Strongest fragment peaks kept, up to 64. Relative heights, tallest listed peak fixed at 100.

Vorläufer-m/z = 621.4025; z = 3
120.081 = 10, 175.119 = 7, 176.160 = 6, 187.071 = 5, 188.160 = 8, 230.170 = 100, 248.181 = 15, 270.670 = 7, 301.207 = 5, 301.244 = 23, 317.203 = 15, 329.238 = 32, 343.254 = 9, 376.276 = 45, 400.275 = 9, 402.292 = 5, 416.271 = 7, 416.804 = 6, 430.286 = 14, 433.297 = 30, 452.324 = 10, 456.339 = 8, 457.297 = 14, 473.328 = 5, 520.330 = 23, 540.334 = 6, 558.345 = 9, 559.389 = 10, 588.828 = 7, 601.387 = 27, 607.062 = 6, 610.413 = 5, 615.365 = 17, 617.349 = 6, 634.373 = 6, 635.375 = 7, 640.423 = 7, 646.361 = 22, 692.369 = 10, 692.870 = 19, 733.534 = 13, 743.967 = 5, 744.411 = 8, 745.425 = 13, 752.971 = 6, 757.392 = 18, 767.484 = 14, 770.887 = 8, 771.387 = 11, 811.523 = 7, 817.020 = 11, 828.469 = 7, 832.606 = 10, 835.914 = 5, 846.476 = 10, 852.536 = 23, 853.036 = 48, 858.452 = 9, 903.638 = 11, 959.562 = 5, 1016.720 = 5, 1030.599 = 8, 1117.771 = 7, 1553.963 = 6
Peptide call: (+229.16)-VSTEVTLAVK(+229.16)K(+229.16) - secure, 99%
Calculated monoisotopic mass: 1861.1857 Da | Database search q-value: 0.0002 | Protein match: Phosphatidylinositol-3-phosphatase SAC1 (SACM1L, Q9NTJ5) | Species: Homo sapiens
Identified fragments: 376.276 (y1); 733.534 (y2); 832.606 (y3); 416.804 (y3^2); 903.638 (y4); 452.324 (y4^2); 1016.720 (y5); 1117.771 (y6); 559.389 (y6^2); 767.484 (y10^2); 329.238 (b1); 416.271 (b2); 646.361 (b4); 745.425 (b5); 846.476 (b6); 959.562 (b7); 1030.599 (b8); 743.967 (b10^2); 828.469 (b6-H2O); 301.244 (a1); 230.170 (whole tag)
Probably co-isolated: (+229.16)-VAGTGEGGLEEM(+15.99)VEELNSGK(+229.16)/4 at m/z 620.82, with 400.275 (b2); 433.297 (y2); 457.297 (b3); 520.330 (y3); 558.345 (b4); 615.365 (b5); 634.373 (y4); 744.411 (b6); 858.452 (b8)

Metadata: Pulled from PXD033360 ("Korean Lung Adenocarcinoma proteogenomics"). Species sampled: Homo sapiens. The sample was digested using trypsin. The instrument in this experiment was Q Exactive; ions were fragmented by HCD.